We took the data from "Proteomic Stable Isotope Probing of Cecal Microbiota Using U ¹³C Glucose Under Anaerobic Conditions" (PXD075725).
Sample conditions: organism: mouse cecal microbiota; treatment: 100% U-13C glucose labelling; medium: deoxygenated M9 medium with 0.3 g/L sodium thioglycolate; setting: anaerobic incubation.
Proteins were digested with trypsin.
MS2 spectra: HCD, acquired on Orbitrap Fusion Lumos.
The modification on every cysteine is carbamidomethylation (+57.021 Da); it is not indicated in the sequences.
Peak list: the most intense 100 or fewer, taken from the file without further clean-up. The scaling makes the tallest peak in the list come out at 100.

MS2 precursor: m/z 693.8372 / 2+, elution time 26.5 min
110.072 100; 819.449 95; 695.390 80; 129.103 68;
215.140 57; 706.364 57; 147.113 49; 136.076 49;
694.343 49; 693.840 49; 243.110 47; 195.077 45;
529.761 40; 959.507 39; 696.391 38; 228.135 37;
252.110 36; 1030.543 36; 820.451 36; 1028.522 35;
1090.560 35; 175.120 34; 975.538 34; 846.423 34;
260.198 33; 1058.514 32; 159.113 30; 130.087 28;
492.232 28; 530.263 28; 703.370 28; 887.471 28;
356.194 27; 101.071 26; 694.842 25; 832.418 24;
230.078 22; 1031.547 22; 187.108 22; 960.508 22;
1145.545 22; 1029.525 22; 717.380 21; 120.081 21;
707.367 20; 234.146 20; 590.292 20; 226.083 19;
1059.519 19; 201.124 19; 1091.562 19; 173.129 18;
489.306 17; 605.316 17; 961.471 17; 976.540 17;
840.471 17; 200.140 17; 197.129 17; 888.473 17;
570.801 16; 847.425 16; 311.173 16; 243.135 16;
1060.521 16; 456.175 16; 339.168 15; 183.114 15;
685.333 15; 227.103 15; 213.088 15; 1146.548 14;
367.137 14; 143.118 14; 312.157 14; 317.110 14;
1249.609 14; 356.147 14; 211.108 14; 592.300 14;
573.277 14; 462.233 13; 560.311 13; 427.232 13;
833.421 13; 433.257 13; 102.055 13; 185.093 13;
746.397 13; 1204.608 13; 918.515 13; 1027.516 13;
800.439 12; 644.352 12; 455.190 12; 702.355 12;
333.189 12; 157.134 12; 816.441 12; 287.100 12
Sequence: HNDMASLETQLK
ID confidence: 99%
Chemical formula: C57H95N17O21S | Theoretical neutral mass: 1385.6609 Da | Matched intensity: 21% | Bonds covered: 6 of 11 | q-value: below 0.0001
Peak annotations: 147.113 is y1 | 260.198 is y2 | 489.306 is y4 | 1249.609 is y11 | 252.110 is b2 | 367.137 is b3 | 129.103 is y1-18 | 130.087 is y1-17 | 685.333 is precursor-17(2+) | 693.840 is precursor(2+) | 101.071 is Imm-Q | 102.055 is Imm-E | 110.072 is Imm-H | 694.343 is precursor(2+) iso1 | 694.842 is precursor(2+) iso2